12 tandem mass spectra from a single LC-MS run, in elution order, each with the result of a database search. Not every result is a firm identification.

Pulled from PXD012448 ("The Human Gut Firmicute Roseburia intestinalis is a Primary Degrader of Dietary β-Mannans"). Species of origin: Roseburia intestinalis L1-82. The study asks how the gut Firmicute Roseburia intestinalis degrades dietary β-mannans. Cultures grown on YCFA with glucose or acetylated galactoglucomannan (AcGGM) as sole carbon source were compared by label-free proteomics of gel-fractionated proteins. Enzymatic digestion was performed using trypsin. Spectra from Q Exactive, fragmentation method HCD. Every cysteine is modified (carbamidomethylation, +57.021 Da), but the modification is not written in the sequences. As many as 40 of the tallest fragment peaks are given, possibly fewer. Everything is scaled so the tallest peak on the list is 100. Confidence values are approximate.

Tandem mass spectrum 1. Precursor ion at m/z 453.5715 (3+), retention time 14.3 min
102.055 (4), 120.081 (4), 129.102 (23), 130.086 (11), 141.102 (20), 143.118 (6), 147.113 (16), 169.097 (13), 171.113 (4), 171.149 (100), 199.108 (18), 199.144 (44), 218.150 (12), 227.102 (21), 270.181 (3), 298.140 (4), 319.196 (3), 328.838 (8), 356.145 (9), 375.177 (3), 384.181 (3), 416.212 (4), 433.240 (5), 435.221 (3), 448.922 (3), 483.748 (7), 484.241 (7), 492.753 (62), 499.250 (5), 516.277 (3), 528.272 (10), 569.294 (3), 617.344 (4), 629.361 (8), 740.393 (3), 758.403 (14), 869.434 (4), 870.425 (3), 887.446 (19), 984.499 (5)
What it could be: not identified
Measured neutral mass: 1357.693 Da

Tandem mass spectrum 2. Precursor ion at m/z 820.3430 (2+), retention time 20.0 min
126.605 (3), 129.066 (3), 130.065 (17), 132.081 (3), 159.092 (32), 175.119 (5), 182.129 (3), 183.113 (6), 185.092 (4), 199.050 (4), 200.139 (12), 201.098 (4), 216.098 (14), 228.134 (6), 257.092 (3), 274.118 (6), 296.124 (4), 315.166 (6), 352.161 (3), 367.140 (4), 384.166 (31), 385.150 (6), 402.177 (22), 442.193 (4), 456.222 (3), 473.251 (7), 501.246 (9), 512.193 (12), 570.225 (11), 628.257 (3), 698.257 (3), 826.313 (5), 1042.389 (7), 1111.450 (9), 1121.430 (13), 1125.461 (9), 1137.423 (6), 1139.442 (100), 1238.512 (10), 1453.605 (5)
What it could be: no confident match
Measured neutral mass: 1638.671 Da

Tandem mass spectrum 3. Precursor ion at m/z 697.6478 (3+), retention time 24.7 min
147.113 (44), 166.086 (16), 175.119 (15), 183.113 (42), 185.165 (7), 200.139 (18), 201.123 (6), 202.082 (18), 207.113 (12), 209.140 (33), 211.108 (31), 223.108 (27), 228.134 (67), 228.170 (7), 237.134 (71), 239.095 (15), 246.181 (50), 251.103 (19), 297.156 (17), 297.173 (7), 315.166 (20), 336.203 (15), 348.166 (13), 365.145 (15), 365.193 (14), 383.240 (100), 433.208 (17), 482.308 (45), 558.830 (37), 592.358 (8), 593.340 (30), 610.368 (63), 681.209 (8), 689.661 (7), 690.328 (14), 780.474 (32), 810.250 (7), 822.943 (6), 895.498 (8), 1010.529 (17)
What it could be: no reliable match
Measured neutral mass: 2089.922 Da

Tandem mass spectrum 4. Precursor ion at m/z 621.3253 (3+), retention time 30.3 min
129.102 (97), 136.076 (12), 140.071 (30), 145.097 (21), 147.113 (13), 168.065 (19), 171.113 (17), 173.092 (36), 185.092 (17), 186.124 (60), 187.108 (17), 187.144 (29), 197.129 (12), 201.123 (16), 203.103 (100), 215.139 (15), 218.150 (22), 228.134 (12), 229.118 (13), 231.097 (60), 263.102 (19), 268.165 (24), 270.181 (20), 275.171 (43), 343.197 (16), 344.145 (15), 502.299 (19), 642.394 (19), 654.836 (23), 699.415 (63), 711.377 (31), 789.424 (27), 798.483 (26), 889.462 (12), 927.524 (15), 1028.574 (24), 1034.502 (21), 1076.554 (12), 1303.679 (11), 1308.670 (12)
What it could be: unknown
Measured neutral mass: 1860.954 Da

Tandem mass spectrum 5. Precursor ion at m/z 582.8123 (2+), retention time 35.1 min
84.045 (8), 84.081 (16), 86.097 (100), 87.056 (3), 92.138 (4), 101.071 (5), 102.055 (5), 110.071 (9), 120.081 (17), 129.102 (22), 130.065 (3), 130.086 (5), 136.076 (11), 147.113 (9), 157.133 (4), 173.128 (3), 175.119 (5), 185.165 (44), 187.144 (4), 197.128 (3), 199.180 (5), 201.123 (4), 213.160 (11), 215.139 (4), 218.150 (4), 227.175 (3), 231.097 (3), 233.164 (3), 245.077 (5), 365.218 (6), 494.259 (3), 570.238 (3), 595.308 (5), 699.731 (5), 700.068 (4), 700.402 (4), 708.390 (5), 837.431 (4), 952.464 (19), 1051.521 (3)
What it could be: {"VLDEILGDYK": "probable, 90%"}
Chemical formula: C53H85N11O18; Calculated mass: 1163.6074 Da; Matched intensity: 72%; Measured neutral mass: 1163.610 Da
Marked peaks:
Imm-E-H2O 84.045
Imm-K-NH3 84.081
Imm-L/I 86.097
Imm-E 102.055
y1-H2O 129.102
y1-NH3 130.086
Imm-Y 136.076
y1 147.113
a2 185.165
internal-IL-CO 199.180
b2 213.160
internal-IL 227.175
internal-DE 245.077
y5 595.308
y6 708.390
y7 837.431
y8 952.464

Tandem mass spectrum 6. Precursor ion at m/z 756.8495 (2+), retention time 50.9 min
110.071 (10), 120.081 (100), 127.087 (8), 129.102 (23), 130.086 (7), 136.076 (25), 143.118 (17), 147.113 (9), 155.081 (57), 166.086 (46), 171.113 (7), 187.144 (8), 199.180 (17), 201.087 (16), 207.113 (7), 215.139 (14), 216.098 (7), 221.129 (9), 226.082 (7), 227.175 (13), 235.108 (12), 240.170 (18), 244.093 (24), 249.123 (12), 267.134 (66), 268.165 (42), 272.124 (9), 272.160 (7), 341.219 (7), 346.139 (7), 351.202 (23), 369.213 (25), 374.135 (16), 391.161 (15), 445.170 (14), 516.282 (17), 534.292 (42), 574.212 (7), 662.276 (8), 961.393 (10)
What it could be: no confident match
Measured neutral mass: 1511.684 Da

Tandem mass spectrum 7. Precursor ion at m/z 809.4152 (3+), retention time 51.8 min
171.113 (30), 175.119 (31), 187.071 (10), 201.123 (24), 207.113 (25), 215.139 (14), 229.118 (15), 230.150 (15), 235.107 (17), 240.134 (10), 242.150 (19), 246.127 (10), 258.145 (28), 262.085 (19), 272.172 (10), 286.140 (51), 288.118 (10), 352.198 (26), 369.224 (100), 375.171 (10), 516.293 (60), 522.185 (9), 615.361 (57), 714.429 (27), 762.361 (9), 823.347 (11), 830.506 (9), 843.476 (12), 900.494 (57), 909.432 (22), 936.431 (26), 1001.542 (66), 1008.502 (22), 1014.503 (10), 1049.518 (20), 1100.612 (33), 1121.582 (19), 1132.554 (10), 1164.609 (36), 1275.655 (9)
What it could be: {"GLDLGADDYITKPFGVM[Oxidation]ELISR": "uncertain, 60%", "anything else": "uncertain, 40%"}
Measured neutral mass: 2425.224 Da
Marked peaks:
b2 171.113
y1 175.119
a3 258.145
b3 286.140
y18++ 1014.503
y10-CH4SO 1100.612
y10 1164.609

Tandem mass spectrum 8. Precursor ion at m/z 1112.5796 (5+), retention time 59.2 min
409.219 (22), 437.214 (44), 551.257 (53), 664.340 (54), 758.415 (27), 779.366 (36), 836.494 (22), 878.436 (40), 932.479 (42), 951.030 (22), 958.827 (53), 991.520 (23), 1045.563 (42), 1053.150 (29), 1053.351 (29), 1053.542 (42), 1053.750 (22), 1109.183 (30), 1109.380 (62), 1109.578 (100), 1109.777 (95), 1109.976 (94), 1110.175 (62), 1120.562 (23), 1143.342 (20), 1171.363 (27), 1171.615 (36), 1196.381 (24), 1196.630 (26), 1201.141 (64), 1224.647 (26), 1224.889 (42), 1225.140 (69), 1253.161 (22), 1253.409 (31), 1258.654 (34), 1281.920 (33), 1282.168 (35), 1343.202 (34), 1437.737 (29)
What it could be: unknown
Measured neutral mass: 5557.862 Da

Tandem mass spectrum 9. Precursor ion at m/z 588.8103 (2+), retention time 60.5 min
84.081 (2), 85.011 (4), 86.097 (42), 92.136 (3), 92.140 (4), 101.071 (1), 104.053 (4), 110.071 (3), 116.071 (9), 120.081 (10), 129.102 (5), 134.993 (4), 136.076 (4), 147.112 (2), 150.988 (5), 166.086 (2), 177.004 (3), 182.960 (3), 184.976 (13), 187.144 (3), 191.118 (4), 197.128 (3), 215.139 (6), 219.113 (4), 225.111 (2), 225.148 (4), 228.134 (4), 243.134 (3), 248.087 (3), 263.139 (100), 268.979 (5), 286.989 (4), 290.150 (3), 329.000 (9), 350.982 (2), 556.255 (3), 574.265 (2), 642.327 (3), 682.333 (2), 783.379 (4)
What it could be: {"ITGGMGGLGGLPF": "favoured, 75%", "anything else": "outside chance, 25%"}
Measured neutral mass: 1175.606 Da
Marked peaks:
Imm-L/I 86.097
Imm-M 104.053
Imm-F 120.081
y1 166.086
a2 187.144
b2-H2O 197.128
b2 215.139
internal-GGL 228.134
y2 263.139
b7-H2O 556.255
b7 574.265
b10-H2O 783.379

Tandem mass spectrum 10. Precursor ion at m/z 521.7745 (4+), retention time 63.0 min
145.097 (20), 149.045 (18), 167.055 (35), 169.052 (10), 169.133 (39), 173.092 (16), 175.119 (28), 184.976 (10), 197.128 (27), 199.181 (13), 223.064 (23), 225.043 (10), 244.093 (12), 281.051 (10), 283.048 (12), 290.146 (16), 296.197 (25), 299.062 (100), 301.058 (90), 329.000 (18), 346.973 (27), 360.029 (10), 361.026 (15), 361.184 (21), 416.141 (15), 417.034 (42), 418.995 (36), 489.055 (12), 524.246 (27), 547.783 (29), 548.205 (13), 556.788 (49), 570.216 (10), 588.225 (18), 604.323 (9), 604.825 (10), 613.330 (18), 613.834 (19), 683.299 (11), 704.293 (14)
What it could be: not identified
Measured neutral mass: 2083.069 Da

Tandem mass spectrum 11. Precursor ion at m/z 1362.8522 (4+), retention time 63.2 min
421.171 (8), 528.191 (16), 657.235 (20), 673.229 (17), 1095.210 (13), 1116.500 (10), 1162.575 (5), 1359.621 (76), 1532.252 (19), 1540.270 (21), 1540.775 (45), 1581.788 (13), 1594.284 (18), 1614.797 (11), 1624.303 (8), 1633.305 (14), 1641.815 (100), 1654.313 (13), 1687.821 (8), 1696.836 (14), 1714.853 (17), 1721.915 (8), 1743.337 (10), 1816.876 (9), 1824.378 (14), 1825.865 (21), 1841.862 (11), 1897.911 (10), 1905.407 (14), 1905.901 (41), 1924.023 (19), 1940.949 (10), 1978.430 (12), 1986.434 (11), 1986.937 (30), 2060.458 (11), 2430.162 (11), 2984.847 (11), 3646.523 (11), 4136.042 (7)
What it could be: not identified
Measured neutral mass: 5447.380 Da

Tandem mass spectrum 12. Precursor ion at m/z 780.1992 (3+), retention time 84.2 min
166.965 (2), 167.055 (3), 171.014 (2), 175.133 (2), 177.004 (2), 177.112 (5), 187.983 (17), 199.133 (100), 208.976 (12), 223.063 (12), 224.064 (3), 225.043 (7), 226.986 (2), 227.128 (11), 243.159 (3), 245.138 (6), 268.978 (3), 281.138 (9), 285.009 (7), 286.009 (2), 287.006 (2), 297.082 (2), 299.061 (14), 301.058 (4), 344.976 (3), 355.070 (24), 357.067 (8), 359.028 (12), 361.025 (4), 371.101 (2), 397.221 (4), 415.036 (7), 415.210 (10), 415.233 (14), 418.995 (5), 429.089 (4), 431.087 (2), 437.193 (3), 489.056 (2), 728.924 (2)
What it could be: unidentified
Measured neutral mass: 2337.576 Da